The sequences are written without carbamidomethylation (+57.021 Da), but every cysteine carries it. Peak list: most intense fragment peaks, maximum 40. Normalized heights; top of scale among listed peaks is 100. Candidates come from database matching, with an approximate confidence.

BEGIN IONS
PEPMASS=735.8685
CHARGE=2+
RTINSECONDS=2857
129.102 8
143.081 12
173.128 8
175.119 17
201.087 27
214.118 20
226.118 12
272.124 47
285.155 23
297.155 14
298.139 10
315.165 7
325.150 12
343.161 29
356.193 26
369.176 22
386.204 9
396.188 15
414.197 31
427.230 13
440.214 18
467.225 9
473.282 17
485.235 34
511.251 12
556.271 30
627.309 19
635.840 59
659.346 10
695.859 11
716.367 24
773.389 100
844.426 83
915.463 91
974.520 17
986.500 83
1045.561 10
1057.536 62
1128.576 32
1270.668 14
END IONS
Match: AEAAAAAAAGGGEGLQR
Estimated confidence: near certain
Mods: none
Calculated monoisotopic mass: 1469.7223 Da
Precursor mass error: +0.1 ppm
Intensity explained: 77%
Backbone bonds with an ion: 12 of 16
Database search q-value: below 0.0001
From protein: Adenylate cyclase type 2 (Adcy2, Q80TL1)
Organism: Mus musculus
Order not shown by the fragments: A1-E2, G12-E13, G14-Q16
What each peak is: 175.12 = y1; 473.28 = y4; 659.35 = y6; 716.37 = y7; 773.39 = y8; 844.43 = y9; 915.46 = y10; 986.50 = y11; 1057.54 = y12; 1128.58 = y13; 201.09 = b2; 272.12 = b3; 343.16 = b4; 414.20 = b5; 485.24 = b6; 556.27 = b7; 627.31 = b8; 325.15 = b4-H2O; 396.19 = b5-H2O; 467.23 = b6-H2O; 315.17 = a4; 386.20 = a5; 143.08 = int. AA; 214.12 = int. AAA; 285.16 = int. AAAA

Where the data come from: Material from Mus musculus was analysed. Proteins were cut into peptides with trypsin.